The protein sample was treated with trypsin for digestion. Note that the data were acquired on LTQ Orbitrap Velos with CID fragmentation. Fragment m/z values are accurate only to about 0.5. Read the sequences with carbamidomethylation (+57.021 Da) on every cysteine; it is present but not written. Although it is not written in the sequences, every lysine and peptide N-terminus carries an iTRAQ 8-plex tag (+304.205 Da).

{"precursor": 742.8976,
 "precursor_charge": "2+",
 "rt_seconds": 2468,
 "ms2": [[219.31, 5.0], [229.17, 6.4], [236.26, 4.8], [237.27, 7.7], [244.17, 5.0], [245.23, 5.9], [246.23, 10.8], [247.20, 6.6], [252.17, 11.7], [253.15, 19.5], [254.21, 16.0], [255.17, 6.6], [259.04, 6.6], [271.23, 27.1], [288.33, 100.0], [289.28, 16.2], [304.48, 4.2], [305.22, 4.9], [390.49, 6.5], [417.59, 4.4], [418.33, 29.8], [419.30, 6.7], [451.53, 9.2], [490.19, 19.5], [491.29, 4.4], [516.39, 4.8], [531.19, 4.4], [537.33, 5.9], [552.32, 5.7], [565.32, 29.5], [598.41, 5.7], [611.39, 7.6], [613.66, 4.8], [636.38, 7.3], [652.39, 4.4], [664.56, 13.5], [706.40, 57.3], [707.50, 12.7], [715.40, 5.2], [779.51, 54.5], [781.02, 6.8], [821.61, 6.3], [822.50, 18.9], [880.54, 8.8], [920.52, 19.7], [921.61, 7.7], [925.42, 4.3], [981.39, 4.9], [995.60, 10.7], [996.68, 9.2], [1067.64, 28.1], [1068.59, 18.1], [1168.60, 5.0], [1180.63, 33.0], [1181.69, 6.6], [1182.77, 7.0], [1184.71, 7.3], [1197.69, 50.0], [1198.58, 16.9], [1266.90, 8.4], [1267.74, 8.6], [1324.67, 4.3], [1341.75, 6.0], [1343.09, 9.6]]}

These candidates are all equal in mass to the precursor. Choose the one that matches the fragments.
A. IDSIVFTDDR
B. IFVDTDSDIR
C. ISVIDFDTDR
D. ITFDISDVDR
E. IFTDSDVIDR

Candidate B: IFVDTDSDIR.

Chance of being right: 99%
Ion assignments: 288.33 = y2; 490.19 = y4; 706.40 = y6; 920.52 = y8; 1067.64 = y9; 418.33 = b1; 565.32 = b2; 664.56 = b3; 779.51 = b4; 880.54 = b5; 995.60 = b6; 1197.69 = b8; 271.23 = y2-NH3; 390.49 = a1; 419.30 = b1+i; 491.29 = y4+i; 707.50 = y6+i; 921.61 = y8+i; 1068.59 = y9+i; 1198.58 = b8+i